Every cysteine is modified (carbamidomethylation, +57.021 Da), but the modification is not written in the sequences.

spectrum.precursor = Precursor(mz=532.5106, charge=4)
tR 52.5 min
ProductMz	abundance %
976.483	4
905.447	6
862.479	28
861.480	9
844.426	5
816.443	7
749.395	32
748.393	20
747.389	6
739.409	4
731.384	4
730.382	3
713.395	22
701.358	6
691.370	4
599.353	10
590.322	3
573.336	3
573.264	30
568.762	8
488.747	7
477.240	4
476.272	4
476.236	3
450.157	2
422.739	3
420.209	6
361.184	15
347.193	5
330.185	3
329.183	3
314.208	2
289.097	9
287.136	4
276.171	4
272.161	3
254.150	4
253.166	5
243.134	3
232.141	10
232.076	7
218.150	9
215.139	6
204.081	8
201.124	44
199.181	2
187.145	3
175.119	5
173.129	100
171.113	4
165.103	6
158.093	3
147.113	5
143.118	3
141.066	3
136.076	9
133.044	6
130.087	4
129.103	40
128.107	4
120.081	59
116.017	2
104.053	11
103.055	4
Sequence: IRITDNMFCAGFKPDEGR
Assignment confidence: very strong
Modifications: only the fixed ones; Chemical formula: C91H143N27O28S2; Monoisotopic mass: 2126.0037 Da; Precursor error: +4.5 ppm; Share of listed intensity explained: 33%; From protein: Prothrombin (F2, F7BFJ1); Precursor neutral mass: 2126.013 Da
Fragment ions: 104.053 [immonium M] | 120.081 [immonium F] | 133.044 [immonium C(cam)] | 158.093 [y1-NH3] | 175.119 [y1] | 232.141 [y2] | 253.166 [b2-NH3] | 287.136 [y5++] | 289.097 [int. CAG] | 361.184 [y3] | 488.747 [y9++] | 568.762 [y10++] | 573.264 [y5] | 599.353 [b5] | 701.358 [y6] | 713.395 [b6] | 905.447 [y8] | 976.483 [y9]

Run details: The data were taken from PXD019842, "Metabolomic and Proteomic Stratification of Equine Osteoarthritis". Species of origin: Equus caballus. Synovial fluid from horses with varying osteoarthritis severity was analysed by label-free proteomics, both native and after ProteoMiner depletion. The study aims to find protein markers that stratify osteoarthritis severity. Sample details: material: synovial fluid; extract: ProteoMiner depleted. Peptides were produced with trypsin as the protease. Mass spectrometer used: Q Exactive.